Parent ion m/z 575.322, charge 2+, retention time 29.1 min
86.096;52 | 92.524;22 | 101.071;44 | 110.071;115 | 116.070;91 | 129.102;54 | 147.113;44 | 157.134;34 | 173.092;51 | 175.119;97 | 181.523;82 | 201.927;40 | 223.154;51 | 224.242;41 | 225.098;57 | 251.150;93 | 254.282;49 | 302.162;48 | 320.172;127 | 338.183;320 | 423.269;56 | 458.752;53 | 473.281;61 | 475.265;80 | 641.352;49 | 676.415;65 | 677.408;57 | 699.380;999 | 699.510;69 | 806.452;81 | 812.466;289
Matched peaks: 175.12 (y1); 473.28 (y4); 699.38 (y6); 812.47 (y7); 475.27 (y8²⁺); 338.18 (b3); 320.17 (b3-H2O); 223.15 (HL-CO internal); 225.10 (SH internal); 251.15 (HL internal); 86.10 (L/I immonium); 110.07 (H immonium)
Potential peptides:
* LSHLPENALR | near certain
Modifications: none | Chemical formula: C50H84N16O15 | Bonds covered: 5 of 9 | Taxon: Toxoplasma gondii | Residues the ladder does not order: L1-S2, P5-E6, N7-L9

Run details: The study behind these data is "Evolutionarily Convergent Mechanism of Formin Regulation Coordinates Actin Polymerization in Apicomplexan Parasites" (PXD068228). Material from Toxoplasma gondii ME49 was analysed. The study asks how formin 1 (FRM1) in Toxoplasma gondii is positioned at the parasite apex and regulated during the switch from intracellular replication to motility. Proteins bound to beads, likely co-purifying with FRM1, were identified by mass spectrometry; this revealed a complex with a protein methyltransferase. Sample details: strain: ME49; extract: in-gel tryptic digest. The proteins underwent trypsin digestion. Which instrument? Orbitrap Eclipse.